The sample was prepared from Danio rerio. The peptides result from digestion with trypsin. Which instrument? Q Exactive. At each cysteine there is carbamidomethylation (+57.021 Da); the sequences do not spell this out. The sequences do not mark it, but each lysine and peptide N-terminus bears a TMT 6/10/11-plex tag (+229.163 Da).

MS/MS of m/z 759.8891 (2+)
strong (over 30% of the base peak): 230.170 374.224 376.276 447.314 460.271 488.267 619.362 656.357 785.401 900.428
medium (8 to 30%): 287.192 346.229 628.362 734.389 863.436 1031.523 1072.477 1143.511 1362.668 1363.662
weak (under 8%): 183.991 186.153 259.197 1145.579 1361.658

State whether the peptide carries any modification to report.
Yes, report deamidation on N7.

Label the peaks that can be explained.
376.28  y1+ +K
447.31  y2+ +A
619.36  y4+ +GD
734.39  y5+ +N[Deamidated]
863.44  y6+ +E
1031.52  y8+ +PA
287.19  b1+ +G
374.22  b2+ +S
488.27  b3+ +N
656.36  b5+ +PA
785.40  b6+ +E
900.43  b7+ +N[Deamidated]
1072.48  b9+ +GD
1143.51  b10+ +A
259.20  a1+
346.23  a2+
460.27  a3+
628.36  a5+
230.17  whole tag

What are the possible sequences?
{"GSNPAEN[Deamidated]GDAK": "confident, 99%"}

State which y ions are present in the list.
y1, y2, y4, y5, y6 and y8.

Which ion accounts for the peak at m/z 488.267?
The peak at m/z 488.267 comes from b3+, that is, the first 3 residues (GSN), charge 1+.

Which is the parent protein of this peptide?
High mobility group nucleosomal-binding domain 2 (hmgn2, Q3B732), residues 52 to 62.